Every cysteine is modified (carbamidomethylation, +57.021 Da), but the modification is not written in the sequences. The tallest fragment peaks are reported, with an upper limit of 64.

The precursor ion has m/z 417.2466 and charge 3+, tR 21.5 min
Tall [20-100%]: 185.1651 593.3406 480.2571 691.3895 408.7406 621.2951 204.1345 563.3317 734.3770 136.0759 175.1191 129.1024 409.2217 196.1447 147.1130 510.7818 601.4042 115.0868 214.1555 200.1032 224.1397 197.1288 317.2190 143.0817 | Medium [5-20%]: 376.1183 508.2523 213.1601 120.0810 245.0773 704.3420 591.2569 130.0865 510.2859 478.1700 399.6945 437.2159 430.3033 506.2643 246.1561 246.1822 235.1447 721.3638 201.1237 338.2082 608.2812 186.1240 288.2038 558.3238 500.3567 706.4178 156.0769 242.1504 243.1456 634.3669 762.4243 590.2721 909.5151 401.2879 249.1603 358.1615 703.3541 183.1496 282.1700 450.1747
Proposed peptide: VIQDNHIIIGK (prob. 0.99)
Modifications: none
Error: -0.8 ppm
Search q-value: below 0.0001
Neutral mass: 1248.718 Da
Stretches of unproven order: V1-I2, D4-I7
Annotated peaks:
  129.1024 y1-H2O
  130.0865 y1-NH3
  147.1130 y1
  185.1651 a2
  186.1240 y2-H2O
  204.1345 y2
  213.1601 b2
  317.2190 y3
  430.3033 y4
  510.2859 y9-H2O(2+)
  510.7818 y9-NH3(2+)
  909.5151 y8

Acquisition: Sample: Arabidopsis thaliana. Sample conditions: material: whole seedlings; time: 11 days old. The digesting enzyme was trypsin. Instrument: Orbitrap Fusion Lumos (fragmentation by HCD).